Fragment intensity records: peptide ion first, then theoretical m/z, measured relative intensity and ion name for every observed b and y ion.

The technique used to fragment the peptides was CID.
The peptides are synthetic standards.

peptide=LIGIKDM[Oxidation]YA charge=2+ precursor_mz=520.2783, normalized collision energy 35
227.175 26 b2
253.118 2 y2
284.197 3 b3
397.281 9 b4
407.194 2 y7(2+)
463.736 5 y8(2+)
475.754 32 b8(2+)
643.276 15 y5
756.360 2 y6
787.438 6 b7
813.381 100 y7
926.465 3 y8

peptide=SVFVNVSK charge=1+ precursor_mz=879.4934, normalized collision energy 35
333.213 17 y3
334.176 33 b3
433.245 20 b4
447.256 65 y4
546.325 39 y5
547.287 51 b5
646.356 100 b6
693.393 81 y6
733.388 20 b7
792.461 2 y7

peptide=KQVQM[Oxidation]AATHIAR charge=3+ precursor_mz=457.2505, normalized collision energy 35
175.119 24 y1
242.648 3 b4(2+)
246.156 15 y2
248.653 15 y4(2+)
257.161 3 b2
299.177 18 y5(2+)
316.165 12 b5(2+)
334.696 12 y6(2+)
351.684 12 b6(2+)
356.229 9 b3
359.240 35 y3
370.214 15 y7(2+)
387.202 15 b7(2+)
437.726 35 b8(2+)
443.732 18 y8(2+)
484.288 12 b4
496.299 29 y4
506.256 18 b9(2+)
507.761 12 y9(2+)
557.295 53 y10(2+)
562.798 9 b10(2+)
597.347 47 y5
598.316 24 b11(2+)
621.325 100 y11(2+)
631.323 6 b5
668.384 12 y6
702.360 6 b6
739.421 9 y7
773.397 6 b7
886.456 6 y8

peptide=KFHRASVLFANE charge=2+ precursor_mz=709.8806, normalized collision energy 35
262.103 11 y2
276.171 4 b2
333.140 8 y3
413.230 2 b3
470.280 6 b8(2+)
480.209 15 y4
503.769 5 y9(2+)
543.814 39 b9(2+)
569.331 10 b4
572.299 15 y10(2+)
579.333 35 b10(2+)
593.293 11 y5
636.354 100 b11(2+)
640.368 5 b5
645.833 25 y11(2+)
692.361 38 y6
727.400 5 b6
779.393 1 y7
826.468 31 b7
850.430 2 y8
939.552 42 b8
1006.532 7 y9
1086.621 24 b9
1143.591 18 y10
1157.658 26 b10
1271.701 4 b11
1290.659 6 y11

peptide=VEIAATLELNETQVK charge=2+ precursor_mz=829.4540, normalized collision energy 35
246.181 6 y2
342.202 5 b3
374.240 17 y3
413.239 6 b4
475.287 37 y4
484.277 9 b5
585.324 14 b6
587.819 2 y10(2+)
604.330 23 y5
623.338 2 y11(2+)
658.856 3 y12(2+)
698.408 38 b7
715.398 19 y13(2+)
718.373 84 y6
779.920 3 y14(2+)
940.535 52 b9
960.500 100 y8
1054.578 13 b10
1073.584 48 y9
1174.631 43 y10
1183.620 41 b11
1245.668 22 y11
1284.668 29 b12
1316.706 18 y12
1412.727 36 b13
1429.790 3 y13
1511.795 42 b14

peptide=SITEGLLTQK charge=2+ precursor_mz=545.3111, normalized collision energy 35
201.123 22 b2
275.171 5 y2
302.171 10 b3
376.219 49 y3
394.729 2 y7(2+)
431.214 10 b4
445.253 47 y8(2+)
488.235 4 b5
489.303 25 y4
501.795 4 y9(2+)
601.319 12 b6
602.387 9 y5
659.409 34 y6
714.403 22 b7
788.451 19 y7
815.451 6 b8
889.499 100 y8
943.509 6 b9

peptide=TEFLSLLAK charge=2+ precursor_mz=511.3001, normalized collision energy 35
218.150 2 y2
231.098 37 b2
331.234 2 y3
378.166 10 b3
396.255 3 y7(2+)
444.318 3 y4
491.250 5 b4
531.350 15 y5
644.434 20 y6
791.503 100 y7
804.450 1 b7

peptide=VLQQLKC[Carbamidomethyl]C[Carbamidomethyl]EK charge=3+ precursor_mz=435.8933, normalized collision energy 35
213.160 9 b2
419.202 1 y6(2+)
483.231 4 y7(2+)
547.260 100 y8(2+)
596.217 2 y4
603.802 38 y9(2+)